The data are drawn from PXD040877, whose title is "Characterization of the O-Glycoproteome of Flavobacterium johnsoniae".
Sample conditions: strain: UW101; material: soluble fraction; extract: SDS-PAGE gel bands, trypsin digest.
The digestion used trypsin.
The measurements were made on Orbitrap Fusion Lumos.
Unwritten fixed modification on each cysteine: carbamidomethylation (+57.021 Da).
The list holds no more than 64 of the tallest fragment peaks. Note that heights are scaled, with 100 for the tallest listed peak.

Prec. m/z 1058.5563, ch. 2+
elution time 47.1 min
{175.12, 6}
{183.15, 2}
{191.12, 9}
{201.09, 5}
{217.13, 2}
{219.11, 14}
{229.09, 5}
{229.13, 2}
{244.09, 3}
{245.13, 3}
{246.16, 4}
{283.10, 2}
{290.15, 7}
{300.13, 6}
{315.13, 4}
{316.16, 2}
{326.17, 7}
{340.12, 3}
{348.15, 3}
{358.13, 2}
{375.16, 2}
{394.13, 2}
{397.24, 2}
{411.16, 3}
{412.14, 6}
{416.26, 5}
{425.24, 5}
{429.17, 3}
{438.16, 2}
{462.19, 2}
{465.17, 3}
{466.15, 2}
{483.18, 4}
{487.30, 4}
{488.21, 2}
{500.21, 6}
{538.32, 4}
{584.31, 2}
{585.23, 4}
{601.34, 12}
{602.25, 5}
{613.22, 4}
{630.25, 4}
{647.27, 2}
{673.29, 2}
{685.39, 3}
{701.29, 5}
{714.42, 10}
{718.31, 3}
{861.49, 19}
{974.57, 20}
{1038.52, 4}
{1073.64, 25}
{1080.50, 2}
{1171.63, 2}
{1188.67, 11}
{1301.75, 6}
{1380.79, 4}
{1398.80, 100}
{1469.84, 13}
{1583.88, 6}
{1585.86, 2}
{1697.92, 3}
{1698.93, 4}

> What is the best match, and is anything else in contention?
AFAENNAPLDVLFLNAGIAR (high, 99%)

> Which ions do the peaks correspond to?
y1 at 175.12; a2 at 191.12; internal AE at 201.09; b2 at 219.11; internal NN at 229.09; y2-NH3 at 229.13; internal EN at 244.09; y2 at 246.16; b3 at 290.15; internal NNA at 300.13; internal AEN at 315.13; internal PLD at 326.17; internal ENN-H2O at 340.12; internal FAE at 348.15; internal ENN at 358.13; y4 at 416.26; internal PLDV at 425.24; internal AENN at 429.17; internal FAEN at 462.19; y5 at 487.30; internal PLDVL at 538.32; y6-NH3 at 584.31; y6 at 601.34; b6-NH3 at 630.25; b6 at 647.27; internal PLDVLF at 685.39; b7-NH3 at 701.29; y7 at 714.42; b7 at 718.31; y8 at 861.49; y9 at 974.57; y10 at 1073.64; y11-NH3 at 1171.63; y11 at 1188.67; y12 at 1301.75; y13-H2O at 1380.79; y13 at 1398.80; y14 at 1469.84; y15 at 1583.88; y16 at 1697.92; y16 isotope at 1698.93

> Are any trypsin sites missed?
None were missed.

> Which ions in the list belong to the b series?
b2, b3, b6 and b7.

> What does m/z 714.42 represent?
Ion y7 is the peak at m/z 714.42: the last 7 residues (LNAGIAR), charge 1+.

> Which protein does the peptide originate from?
Short-chain dehydrogenase/reductase SDR (Fjoh_3847, A5FD58), residues 73 to 92.